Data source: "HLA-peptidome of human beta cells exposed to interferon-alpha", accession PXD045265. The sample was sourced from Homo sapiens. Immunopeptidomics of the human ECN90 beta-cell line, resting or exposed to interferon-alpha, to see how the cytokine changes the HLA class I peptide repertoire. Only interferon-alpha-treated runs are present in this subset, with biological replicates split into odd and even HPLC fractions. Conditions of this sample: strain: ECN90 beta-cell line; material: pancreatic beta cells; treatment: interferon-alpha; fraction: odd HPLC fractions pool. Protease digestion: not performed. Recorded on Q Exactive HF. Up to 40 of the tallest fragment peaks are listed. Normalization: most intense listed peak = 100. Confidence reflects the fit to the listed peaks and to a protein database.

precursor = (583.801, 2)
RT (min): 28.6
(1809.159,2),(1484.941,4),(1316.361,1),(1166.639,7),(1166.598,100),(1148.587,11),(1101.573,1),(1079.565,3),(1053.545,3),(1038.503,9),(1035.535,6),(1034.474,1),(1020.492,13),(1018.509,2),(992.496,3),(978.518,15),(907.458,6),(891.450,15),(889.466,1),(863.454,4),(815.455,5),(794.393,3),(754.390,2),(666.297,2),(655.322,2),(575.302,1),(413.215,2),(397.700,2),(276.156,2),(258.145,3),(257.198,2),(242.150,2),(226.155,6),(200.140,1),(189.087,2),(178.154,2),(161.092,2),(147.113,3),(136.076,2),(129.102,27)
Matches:
- STYFRVHEK [99%]
PTMs: none | Matched intensity: 73% | Protein match: Zinc finger protein 627 (ZNF627, Q7L945) | Protein positions: 431-439 | Observed mass: 1165.587 Da
Annotated peaks: 1166.598 [p+]; 129.102 [y(1)-H2O+]; 978.518 [y(7)+]; 891.450 [b(7)+]; 1020.492 [b(8)+]; 815.455 [y(6)+]; 863.454 [a(7)+]; 992.496 [a(8)+]; 147.113 [y(1)+]; 1079.565 [y(8)+]; 258.145 [y(2)-H2O+]; 276.156 [y(2)+]; 754.390 [b(6)+]; 136.076 [imm Y]; 655.322 [b(5)+]; 413.215 [y(3)+]; 189.087 [b(2)+]; 161.092 [a(2)+]